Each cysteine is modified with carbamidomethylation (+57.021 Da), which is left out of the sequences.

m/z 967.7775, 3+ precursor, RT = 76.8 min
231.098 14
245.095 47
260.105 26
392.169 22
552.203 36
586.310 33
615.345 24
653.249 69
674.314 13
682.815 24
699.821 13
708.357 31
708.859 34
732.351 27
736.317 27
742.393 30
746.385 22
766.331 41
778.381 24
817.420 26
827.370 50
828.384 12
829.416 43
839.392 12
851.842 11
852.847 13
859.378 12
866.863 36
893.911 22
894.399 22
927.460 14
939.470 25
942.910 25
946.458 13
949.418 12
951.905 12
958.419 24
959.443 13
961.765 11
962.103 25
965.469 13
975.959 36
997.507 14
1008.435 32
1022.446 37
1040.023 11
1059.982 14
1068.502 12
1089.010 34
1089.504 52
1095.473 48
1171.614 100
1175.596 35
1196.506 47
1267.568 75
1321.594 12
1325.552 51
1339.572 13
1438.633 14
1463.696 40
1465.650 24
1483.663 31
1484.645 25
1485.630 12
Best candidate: TETSIKTEDDFPVIETSNQLTCGCR - high, 99%
Mods: only the fixed ones; Molecular formula: C119H193N33O47S2; Mass error: -2.1 ppm; Protein match: E3 SUMO-protein ligase ZNF451 (ZNF451, Q9Y4E5); Organism: Homo sapiens; Order taken from the database: T1-E2, T3-F11, G23-R25
Peak labels: 392.169 = y3; 552.203 = y4; 653.249 = y5; 766.331 = y6; 894.399 = y7; 1008.435 = y8; 1095.473 = y9; 1196.506 = y10; 1325.552 = y11; 1438.633 = y12; 231.098 = b2; 1267.568 = b11; 682.815 = b12^2; 1463.696 = b13; 732.351 = b13^2; 1068.502 = b19^2; 674.314 = b12-NH3^2; 1059.982 = b19-NH3^2; 961.765 = precursor-H2O^3; 962.103 = precursor-NH3^3
Probable second peptide in the scan: AYEQVM[Oxidation]HYPGYGSPMPGSLAMGPVTNK, charge 3, m/z 966.78; its peaks: 615.345 = y6; 746.385 = y7; 817.420 = y8; 1171.614 = y12

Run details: Sample source (organism): Homo sapiens. Experimental condition: strain: U2OS; treatment: hydroxyurea; time: 2 h; extract: His10-SUMO-2 conjugate purification (denaturing). For digestion, trypsin was used. The method of fragmentation was HCD.